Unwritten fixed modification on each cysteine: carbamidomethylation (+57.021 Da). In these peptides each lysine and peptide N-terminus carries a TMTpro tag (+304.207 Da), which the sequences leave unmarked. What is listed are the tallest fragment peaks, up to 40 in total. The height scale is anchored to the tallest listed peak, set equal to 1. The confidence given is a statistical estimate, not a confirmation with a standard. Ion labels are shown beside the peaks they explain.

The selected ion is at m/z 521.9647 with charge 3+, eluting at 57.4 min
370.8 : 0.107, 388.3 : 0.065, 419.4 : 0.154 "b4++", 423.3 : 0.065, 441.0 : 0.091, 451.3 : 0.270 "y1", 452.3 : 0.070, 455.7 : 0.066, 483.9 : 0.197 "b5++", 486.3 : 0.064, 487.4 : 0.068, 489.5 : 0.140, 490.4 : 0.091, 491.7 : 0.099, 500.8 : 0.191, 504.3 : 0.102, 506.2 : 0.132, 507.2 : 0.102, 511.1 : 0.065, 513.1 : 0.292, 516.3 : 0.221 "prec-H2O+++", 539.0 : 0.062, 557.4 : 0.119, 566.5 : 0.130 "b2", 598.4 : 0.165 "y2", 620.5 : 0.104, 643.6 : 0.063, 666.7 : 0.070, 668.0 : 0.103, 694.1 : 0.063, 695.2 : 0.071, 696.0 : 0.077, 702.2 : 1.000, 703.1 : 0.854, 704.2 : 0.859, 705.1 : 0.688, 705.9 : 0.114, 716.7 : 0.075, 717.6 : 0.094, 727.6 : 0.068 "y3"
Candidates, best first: {"FNRDEFK": "95%"}
PTMs: only the fixed ones | Calculated monoisotopic mass: 1562.8702 Da | Mass error: +1.3 ppm | Intensity explained: 16% | Cleavages seen: 4 of 6 | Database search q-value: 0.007 | Protein match: Guanine nucleotide exchange factor DBS (Mcf2l, Q63406) | Position in protein: 183-189 | Protein's organism: Rattus norvegicus

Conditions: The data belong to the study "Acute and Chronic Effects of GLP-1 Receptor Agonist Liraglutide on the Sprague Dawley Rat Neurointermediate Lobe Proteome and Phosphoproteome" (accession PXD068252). Sample organism: Rattus norvegicus. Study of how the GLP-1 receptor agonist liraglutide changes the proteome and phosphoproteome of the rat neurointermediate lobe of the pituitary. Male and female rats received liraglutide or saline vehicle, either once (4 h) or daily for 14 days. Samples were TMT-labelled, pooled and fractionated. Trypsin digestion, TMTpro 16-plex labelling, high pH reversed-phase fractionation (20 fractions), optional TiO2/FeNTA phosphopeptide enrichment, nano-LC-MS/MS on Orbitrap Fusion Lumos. enzyme=trypsin. Recorded with CID fragmentation (instrument: Orbitrap Fusion Lumos). The fragment scans are low resolution (about ±0.5 m/z).